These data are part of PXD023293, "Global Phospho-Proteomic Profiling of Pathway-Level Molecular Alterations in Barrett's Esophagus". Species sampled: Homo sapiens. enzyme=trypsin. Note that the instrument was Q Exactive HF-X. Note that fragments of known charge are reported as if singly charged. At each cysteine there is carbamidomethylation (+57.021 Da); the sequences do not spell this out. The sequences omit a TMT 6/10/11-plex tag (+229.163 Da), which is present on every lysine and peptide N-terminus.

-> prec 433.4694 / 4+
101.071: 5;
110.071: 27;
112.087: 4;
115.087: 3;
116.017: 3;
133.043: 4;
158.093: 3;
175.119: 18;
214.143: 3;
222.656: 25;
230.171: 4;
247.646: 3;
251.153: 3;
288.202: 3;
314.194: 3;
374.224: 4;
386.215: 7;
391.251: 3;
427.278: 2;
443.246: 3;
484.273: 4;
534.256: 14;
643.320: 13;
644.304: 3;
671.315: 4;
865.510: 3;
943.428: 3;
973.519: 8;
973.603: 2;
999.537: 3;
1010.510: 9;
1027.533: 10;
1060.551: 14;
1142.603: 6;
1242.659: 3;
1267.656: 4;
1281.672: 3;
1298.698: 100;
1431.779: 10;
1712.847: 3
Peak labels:
- 110.071: imm(H)
- 222.656: y3^2
- 175.119: y1
- 534.256: b3
- 1060.551: y9
- 643.320: a4
- 973.519: y8
- 101.071: imm(Q)
- 374.224: b2
- 112.087: imm(R-17)
- 671.315: b4
- 230.171: tag ion
- 133.043: imm(C(cam))
- 943.428: b7
- 314.194: y2-17
- 158.093: y1-17
- 214.143: y3-17^2
- 427.278: y3-17
Top hit: SGCHSGQQTDLRR 99%
Mods: only the fixed ones
Formula: C65[13C]4H116N25[15N]O24S
Monoisotopic mass: 1729.8481 Da
Precursor mass error: +0.2 ppm
Bonds covered: 7 of 12
Organism: Homo sapiens
Order not shown by the fragments: S1-G2, G6-Q7, Q8-D10, L11-R12